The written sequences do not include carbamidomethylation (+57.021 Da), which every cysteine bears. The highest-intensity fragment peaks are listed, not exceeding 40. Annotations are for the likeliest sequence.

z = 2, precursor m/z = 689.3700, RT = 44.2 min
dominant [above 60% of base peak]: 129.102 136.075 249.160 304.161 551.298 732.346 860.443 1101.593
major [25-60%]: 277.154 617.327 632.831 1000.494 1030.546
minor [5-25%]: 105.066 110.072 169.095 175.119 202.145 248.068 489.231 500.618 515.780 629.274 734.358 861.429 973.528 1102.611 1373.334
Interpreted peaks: 175.12 -> y1 +R, 304.16 -> y2 +E, 617.33 -> y5 +LAE, 732.35 -> y6 +D, 860.44 -> y7 +K, 973.53 -> y8 +L, 1030.55 -> y9 +G, 515.78 -> y9(2+), 1101.59 -> y10 +A, 551.30 -> y10(2+), 632.83 -> y11(2+) +Y, 277.15 -> b2 +LY, 249.16 -> a2, 136.08 -> imm Y
Leading candidate: LYAGLKDLAEER
Confidence: very high, 99%
Formula: C61H100N16O20
Monoisotopic mass: 1376.7300 Da
Mass error: -3.3 ppm
Bonds covered: 9 of 11
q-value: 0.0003
Source protein: Spectrin beta chain, non-erythrocytic 1 (SPTBN1, Q01082)
Measured neutral mass: 1376.725 Da
Order taken from the database: L8-E10

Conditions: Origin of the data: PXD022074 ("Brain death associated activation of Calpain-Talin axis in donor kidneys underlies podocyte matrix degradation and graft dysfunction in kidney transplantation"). The sample was sourced from Homo sapiens. Sample details: run type: fraction series; material: kidney cortex biopsy, pooled; fraction: gel slice 04. The proteins were cleaved with trypsin. The measurements were made on Q Exactive HF.